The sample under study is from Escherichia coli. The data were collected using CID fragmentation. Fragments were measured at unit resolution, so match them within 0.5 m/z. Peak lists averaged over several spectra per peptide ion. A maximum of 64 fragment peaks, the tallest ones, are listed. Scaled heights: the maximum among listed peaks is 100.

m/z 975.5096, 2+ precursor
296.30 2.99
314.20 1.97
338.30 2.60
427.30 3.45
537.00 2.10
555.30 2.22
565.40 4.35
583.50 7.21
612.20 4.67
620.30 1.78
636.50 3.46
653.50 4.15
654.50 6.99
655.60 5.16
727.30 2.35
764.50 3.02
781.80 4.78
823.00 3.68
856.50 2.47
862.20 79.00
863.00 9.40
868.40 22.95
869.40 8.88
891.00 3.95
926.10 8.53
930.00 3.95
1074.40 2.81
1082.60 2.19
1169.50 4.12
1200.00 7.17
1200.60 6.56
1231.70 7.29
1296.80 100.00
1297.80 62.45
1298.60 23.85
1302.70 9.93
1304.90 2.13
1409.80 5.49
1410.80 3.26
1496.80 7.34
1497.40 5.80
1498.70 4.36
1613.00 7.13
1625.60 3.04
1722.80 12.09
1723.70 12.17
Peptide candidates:
- VKPESLPAFISQWEYR (confidence 0.99)
PTMs: none
Molecular formula: C92H136N22O25
Bond coverage: 8 of 15
Protein match: Alpha-2-macroglobulin (yfhM, P76578)
Organism: Escherichia coli
What each peak is:
ion	m/z
y10	1296.80
y14^2	862.20
y6	868.40
y14+i	1723.70
y14	1722.80
y6+i	869.40
y15^2	926.10
y12	1496.80
b14	1613.00
b6	654.50
y11	1409.80
y4	653.50
y11+i	1410.80
y5-NH3	764.50
y2	338.30
b10	1082.60